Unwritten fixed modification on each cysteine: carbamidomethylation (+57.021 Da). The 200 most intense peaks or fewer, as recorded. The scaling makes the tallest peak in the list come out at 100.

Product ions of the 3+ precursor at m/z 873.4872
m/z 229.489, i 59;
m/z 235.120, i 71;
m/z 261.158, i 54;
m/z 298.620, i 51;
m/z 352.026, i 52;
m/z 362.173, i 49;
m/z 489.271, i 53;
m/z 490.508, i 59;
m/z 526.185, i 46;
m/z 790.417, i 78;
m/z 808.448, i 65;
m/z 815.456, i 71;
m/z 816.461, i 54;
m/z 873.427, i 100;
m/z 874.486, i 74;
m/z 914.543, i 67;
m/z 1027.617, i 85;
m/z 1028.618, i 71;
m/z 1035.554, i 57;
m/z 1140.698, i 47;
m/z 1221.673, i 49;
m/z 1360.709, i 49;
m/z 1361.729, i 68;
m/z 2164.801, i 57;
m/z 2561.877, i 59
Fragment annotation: b2 (235.120), y4 (489.271), b7-H2O (790.417), b7 (808.448), y7 (815.456), y7 13C (816.461), y8 (914.543), y9 (1027.617), y9 13C (1028.618), b9 (1035.554), y10 (1140.698)
Proposed peptides:
1) HPYISPLINNNTNILVNVLNDLK (90%)
PTMs: none
Molecular formula: C118H192N32O35
Theoretical neutral mass: 2617.4228 Da
Mass error: +6.5 ppm
Cleavages seen: 8 of 22
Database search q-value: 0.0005
Neutral mass: 2617.440 Da

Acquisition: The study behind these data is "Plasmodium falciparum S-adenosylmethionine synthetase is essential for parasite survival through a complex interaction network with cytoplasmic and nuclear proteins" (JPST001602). Conditions of this sample: organism: Plasmodium falciparum; strain: NF54; extract: streptavidin pull-down of biotinylated proteins; method: nanoLC-MS/MS Orbitrap Exploris 480 DDA positive mode. Digest: trypsin. Fragmentation | HCD.